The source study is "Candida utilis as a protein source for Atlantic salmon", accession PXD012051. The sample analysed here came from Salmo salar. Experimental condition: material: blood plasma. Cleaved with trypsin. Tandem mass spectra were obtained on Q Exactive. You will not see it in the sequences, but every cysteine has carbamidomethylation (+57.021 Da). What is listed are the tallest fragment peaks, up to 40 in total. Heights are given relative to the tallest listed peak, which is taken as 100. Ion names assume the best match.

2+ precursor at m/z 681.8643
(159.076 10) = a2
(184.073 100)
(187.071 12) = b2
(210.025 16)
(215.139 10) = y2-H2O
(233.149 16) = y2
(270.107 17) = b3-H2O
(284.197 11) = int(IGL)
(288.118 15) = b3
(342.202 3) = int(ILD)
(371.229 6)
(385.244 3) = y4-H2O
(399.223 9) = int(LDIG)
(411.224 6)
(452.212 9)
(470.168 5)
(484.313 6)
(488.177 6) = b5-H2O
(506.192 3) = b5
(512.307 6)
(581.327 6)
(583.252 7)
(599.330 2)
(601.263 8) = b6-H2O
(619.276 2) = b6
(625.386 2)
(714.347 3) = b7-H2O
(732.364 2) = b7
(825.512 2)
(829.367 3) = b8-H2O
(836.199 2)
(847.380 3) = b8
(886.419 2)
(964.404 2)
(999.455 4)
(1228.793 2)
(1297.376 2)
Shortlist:
1. DATMSILDIGLLT (confidence 0.99)
Modifications: none; Precursor error: +2.1 ppm; Share of listed intensity explained: 42%; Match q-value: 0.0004; Precursor neutral mass: 1361.714 Da; Peptide ends: one end was not made by the enzyme; Residues whose order the peaks leave open: D1-A2, M4-S5, I9-L11, L12-T13